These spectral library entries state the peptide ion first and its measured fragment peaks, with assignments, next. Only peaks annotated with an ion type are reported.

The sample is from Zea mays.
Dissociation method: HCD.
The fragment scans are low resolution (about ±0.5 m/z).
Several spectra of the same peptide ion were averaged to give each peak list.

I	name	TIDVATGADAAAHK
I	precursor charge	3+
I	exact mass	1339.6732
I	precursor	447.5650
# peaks
129.13, 14 "y(1)-H2O"
147.09, 8 "y(1)"
187.16, 100 "a(2)"
215.09, 23 "b(2)"
266.20, 7 "y(2)-H2O"
284.16, 13 "y(2)"
330.19, 6 "b(3)"
355.19, 8 "y(3)"
421.30, 4 "y(9)²⁺"
426.33, 8 "y(4)"
429.26, 4 "b(4)"
456.86, 4 "y(10)²⁺"
497.31, 12 "y(5)"
594.33, 5 "y(6)-H2O"
612.34, 12 "y(6)"
683.42, 5 "y(7)"
740.45, 17 "y(8)"
741.48, 4 "y(8) isotope"
841.45, 11 "y(9)"
842.48, 3 "y(9) isotope"
912.52, 11 "y(10)"
$$$$
Confidence in the match: secure, 99%

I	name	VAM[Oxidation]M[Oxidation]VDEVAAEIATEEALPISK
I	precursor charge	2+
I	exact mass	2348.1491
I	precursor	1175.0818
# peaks
129.17, 28 "y(1)-H2O"
147.05, 18 "y(1)"
234.19, 25 "y(2)"
318.21, 15 "b(3)"
444.38, 100 "y(4)"
445.26, 37 "y(4) isotope"
465.28, 15 "b(4)"
536.35, 15 "a(5)"
557.41, 17 "y(5)"
564.29, 20 "b(5)"
628.54, 21 "y(6)"
757.53, 14 "y(7)"
886.59, 21 "y(8)"
907.50, 14 "b(8)"
978.54, 14 "b(9)"
987.68, 19 "y(9)"
1058.56, 22 "y(10)"
1059.62, 18 "y(10) isotope"
1178.51, 19 "b(11)"
1371.89, 22 "y(13)"
1442.85, 37 "y(14)"
1443.83, 21 "y(14) isotope"
$$$$
Confidence in the match: secure, 99%

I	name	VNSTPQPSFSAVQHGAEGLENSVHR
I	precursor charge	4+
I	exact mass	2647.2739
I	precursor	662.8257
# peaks
175.18, 7 "y(1)"
197.15, 6 "b(2)-NH3"
214.17, 12 "b(2)"
283.21, 6 "b(3)-H2O"
301.23, 3 "b(3)"
312.27, 5 "y(2)"
384.30, 7 "b(4)-H2O"
498.37, 4 "y(4)"
612.46, 9 "y(5)"
613.52, 4 "y(5) isotope"
653.67, 10 "y(12)²⁺"
674.89, 12 "y(19)³⁺"
741.48, 7 "y(6)"
742.51, 3 "y(6) isotope"
750.02, 9 "y(21)³⁺"
802.65, 5 "y(15)²⁺"
846.25, 12 "y(16)²⁺"
854.53, 5 "y(7)"
911.49, 11 "y(8)"
912.50, 4 "y(8) isotope"
919.73, 10 "y(17)²⁺"
963.25, 10 "y(18)²⁺"
1002.84, 11 "y(19)-H2O²⁺ or y(19)-NH3²⁺"
1011.82, 100 "y(19)²⁺"
1040.64, 4 "y(9)"
1111.60, 6 "y(10)"
1112.60, 3 "y(10) isotope"
1124.32, 6 "y(21)²⁺"
1168.61, 14 "y(11)"
1169.62, 8 "y(11) isotope"
1305.68, 7 "y(12)"
1306.74, 5 "y(12) isotope"
1433.78, 4 "y(13)"
$$$$
Confidence in the match: secure, 99%

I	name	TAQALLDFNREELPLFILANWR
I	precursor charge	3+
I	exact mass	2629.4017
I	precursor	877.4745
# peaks
159.13, 3 "imm W"
354.26, 6 "b(4)-H2O"
361.27, 6 "y(2)"
458.35, 6 "y(3)-NH3"
475.34, 12 "y(3)"
485.35, 12 "b(5)"
529.36, 4 "y(4)-NH3"
580.51, 3 "b(6)-H2O"
642.52, 6 "y(5)-NH3"
659.50, 45 "y(5)"
660.50, 16 "y(5) isotope"
772.56, 39 "y(6)"
773.60, 18 "y(6) isotope"
919.64, 58 "y(7)"
920.63, 25 "y(7) isotope"
959.89, 53 "y(15)²⁺"
1032.68, 19 "y(8)"
1033.74, 9 "y(8) isotope"
1073.91, 81 "y(17)²⁺"
1129.88, 100 "y(9)"
1165.99, 66 "y(19)²⁺"
1230.06, 19 "y(20)²⁺"
1242.82, 9 "y(10)"
1243.80, 6 "y(10) isotope"
1259.69, 3 "b(11)"
1388.80, 32 "b(12)"
1389.78, 19 "b(12) isotope"
1501.88, 33 "b(13)"
1502.88, 24 "b(13) isotope"
$$$$
Confidence in the match: secure, 99%